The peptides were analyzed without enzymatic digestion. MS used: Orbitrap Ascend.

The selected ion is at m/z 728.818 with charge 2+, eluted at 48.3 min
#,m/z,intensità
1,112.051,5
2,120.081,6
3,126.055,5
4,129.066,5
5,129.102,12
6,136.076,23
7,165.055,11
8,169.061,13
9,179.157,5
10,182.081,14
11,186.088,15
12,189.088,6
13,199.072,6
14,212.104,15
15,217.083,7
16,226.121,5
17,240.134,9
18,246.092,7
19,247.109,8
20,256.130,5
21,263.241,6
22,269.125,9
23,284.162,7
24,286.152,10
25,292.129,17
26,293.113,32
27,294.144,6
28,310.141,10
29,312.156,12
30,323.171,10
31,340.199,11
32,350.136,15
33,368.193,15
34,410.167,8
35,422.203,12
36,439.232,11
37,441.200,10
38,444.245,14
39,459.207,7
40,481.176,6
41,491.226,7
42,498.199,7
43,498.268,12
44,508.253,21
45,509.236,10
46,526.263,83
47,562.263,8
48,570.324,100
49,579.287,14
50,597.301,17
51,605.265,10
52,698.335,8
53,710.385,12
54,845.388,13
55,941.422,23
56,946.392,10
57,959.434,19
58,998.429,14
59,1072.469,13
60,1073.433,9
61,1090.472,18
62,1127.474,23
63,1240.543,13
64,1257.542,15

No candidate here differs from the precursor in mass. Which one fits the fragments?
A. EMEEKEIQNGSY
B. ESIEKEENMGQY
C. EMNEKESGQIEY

The answer is ESIEKEENMGQY, option B. b and y ion matches: 2 for A, 11 for B and 1 for C.

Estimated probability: 99%
Labelled peaks:
imm. Y	136.076
y1	182.081
a2	189.088
b2-H2O	199.072
b2	217.083
y2-H2O	292.129
y2-NH3	293.113
y2	310.141
b3-H2O	312.156
y3-NH3	350.136
b4-H2O	441.200
b4	459.207
y4-NH3	481.176
y4	498.199
b6-H2O	698.335
b7	845.388
b8-H2O	941.422
b8	959.434
y8	998.429
b9-H2O	1072.469
b9-NH3	1073.433
b9	1090.472
y9	1127.474
y10	1240.543
b11-H2O	1257.542